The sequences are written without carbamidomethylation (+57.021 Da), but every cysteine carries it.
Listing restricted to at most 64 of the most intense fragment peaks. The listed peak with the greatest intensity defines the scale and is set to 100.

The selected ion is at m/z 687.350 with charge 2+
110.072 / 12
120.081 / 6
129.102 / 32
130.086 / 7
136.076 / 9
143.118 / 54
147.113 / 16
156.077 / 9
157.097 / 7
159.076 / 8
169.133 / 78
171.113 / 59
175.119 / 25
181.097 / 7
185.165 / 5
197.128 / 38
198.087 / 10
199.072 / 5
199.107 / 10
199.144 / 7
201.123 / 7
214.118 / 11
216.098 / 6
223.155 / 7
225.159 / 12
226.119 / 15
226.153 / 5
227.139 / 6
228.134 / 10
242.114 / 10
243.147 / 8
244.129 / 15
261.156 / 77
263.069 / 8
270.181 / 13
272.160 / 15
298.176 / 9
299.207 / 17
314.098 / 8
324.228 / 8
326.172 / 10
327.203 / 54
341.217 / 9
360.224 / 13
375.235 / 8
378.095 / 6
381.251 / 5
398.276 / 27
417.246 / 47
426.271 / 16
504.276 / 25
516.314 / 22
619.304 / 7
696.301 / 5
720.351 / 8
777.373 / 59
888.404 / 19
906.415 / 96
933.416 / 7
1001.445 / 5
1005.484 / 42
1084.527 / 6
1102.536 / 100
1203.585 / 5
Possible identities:
- GITPVEGTDETVR [confident, 99%]
PTMs: none
Elemental formula: C57H96N16O23
Cleavages seen: 10 of 12
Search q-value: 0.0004
Stretches of unproven order: G1-I2, T11-V12
Peak assignments: 143.118 = a2 | 159.076 = int. GT | 169.133 = int. PV-CO | 171.113 = b2 | 175.119 = y1 | 181.097 = int. TP-H2O | 197.128 = int. PV | 199.107 = int. TP | 201.123 = int. TV | 272.160 = b3 | 298.176 = int. TPV | 326.172 = int. PVE | 375.235 = y3 | 504.276 = y4 | 619.304 = y5 | 720.351 = y6 | 777.373 = y7 | 888.404 = y8-H2O | 906.415 = y8 | 1005.484 = y9 | 1084.527 = y10-H2O | 1102.536 = y10 | 1203.585 = y11

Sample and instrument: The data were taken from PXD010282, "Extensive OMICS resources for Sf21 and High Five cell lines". The study covers Spodoptera frugiperda and Trichoplusia ni. Conditions of this sample: strain: Sf21; material: cells; extract: tryptic peptides, high pH reversed-phase prefractionated; method: MaxQuant Andromeda peak list, HCD FTMS. The proteins were cleaved with trypsin. The peak lists were processed by MaxQuant, which moves fragments of known charge to their 1+ m/z.